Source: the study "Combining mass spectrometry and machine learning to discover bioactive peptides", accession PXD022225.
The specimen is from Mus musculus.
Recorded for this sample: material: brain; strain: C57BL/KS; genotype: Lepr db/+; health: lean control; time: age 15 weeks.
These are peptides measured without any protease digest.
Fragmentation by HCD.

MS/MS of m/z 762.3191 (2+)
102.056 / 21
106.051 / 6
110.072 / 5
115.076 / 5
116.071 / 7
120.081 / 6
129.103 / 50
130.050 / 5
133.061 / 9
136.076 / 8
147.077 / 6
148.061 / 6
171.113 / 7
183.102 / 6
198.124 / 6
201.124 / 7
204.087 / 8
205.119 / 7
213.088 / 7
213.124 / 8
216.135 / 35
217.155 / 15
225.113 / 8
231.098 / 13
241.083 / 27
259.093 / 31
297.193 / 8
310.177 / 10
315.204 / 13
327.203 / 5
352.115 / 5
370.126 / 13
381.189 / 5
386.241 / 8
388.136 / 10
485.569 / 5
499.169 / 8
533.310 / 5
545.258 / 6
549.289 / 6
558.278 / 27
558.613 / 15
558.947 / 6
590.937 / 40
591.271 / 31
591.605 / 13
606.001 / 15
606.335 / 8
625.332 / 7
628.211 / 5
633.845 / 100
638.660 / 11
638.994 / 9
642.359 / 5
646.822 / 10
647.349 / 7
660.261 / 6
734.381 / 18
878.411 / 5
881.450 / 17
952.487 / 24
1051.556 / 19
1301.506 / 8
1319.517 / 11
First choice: EEEEEEEASKEVS (99%)
Modified residues: none; Elemental formula: C60H94N14O32; Bonds covered: 6 of 12; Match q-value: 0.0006; From protein: Alpha-internexin (Ina, P46660); Position in protein: 450-462; Order taken from the database: E6-A8, S9-E11
Peak annotations:
102.056  a1
106.051  y1
205.119  y2
231.098  a2
241.083  b2-H2O
259.093  b2
370.126  b3-H2O
388.136  b3
499.169  b4-H2O
549.289  y5
628.211  b5-H2O
660.261  b11^2
878.411  y8
1301.506  b11-H2O
1319.517  b11